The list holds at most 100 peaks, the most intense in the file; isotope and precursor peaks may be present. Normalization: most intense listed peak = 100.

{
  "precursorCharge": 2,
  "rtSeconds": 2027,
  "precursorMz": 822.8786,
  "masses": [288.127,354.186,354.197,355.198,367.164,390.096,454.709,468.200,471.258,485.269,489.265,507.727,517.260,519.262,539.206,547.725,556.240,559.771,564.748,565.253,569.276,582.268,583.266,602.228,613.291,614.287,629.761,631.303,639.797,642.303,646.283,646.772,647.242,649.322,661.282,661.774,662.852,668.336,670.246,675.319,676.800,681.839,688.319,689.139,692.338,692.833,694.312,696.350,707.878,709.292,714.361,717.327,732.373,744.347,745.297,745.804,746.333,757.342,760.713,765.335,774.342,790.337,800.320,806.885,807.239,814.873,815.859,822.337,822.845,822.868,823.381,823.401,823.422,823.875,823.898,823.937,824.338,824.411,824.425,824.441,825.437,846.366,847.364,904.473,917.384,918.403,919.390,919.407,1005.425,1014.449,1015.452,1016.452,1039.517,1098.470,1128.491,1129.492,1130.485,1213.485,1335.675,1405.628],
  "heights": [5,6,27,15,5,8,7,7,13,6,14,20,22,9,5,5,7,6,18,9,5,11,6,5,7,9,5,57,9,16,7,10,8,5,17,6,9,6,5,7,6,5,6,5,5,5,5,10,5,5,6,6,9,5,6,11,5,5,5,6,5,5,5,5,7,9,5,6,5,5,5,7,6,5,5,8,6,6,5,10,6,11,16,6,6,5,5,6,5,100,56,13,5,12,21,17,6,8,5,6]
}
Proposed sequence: (+26.02)-VDLYNPAGQQDQDR
Posterior probability: 35%
Observed mass: 1643.743 Da
Peak identities:
m/z 354.197: b3
m/z 489.265: a4
m/z 507.727: y9^2
m/z 517.260: b4
m/z 556.240: y10-17^2
m/z 564.748: y10^2
m/z 565.253: y10^2+i
m/z 613.291: b5-18
m/z 631.303: b5
m/z 646.283: y11^2
m/z 661.282: y5
m/z 694.312: y12-17^2
m/z 846.366: y7
m/z 1014.449: y9
m/z 1015.452: y9+i
m/z 1016.452: y9+2i
m/z 1128.491: y10
m/z 1129.492: y10+i
m/z 1130.485: y10+2i

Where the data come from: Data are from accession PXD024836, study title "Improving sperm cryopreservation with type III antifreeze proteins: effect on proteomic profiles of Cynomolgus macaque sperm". Recorded for this sample: organism: Macaca fascicularis; material: sperm. Cleaved with trypsin. The instrument in this experiment was timsTOF Pro.